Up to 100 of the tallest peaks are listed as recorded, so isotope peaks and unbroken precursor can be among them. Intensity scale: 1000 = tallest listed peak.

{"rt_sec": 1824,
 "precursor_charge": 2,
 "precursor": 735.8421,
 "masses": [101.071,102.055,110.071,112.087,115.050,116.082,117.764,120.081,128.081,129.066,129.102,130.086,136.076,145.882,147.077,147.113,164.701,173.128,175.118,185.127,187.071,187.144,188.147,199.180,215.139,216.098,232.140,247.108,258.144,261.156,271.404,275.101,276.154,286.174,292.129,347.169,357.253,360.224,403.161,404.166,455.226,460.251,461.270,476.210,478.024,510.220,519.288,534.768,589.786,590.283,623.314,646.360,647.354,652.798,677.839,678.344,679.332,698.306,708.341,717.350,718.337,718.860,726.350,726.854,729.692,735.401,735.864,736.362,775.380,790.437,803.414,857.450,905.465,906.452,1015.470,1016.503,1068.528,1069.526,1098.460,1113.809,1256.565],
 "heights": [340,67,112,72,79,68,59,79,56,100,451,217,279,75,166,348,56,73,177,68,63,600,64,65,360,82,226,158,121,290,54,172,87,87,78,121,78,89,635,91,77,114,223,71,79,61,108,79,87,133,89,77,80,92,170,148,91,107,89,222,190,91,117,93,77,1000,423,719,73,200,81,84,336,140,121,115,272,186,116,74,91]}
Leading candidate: [Gln->pyro-Glu]-QYQYDSK[GG]TVNK
Est. probability: 90%
Not ruled out: none
Chemical formula: C64H95N17O23; Precursor mass error: -6.1 ppm; Intensity explained: 35%; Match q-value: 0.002; Residues whose order the peaks leave open: Q1-Y2, S6-K7
Annotated peaks: imm(Q) = 101.071; y1-H2O = 129.102; y1-NH3 = 130.086; imm(Y) = 136.076; y1 = 147.113; a2 = 247.108; y2 = 261.156; b2 = 275.101; y3 = 360.224; b3 = 403.161; b3 iso1 = 404.166; y4 = 461.270; y8(2+) = 534.768; y9-H2O(2+) = 589.786; y9-NH3(2+) = 590.283; y6 = 790.437; y7 = 905.465; y8 = 1068.528; y8 iso1 = 1069.526

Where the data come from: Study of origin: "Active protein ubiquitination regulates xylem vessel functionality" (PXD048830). The sample under study is from Arabidopsis thaliana. Experimental condition: material: seedling; treatment: dexamethasone (DEX); dose: 10 uM; time: 6 h; medium: Murashige and Skoog medium; extract: ubiquitin remnant (K-ε-GG) peptide immunoprecipitation. Digestion of the proteins employed trypsin. Instrument used: Q Exactive Plus. Fragmentation used: HCD.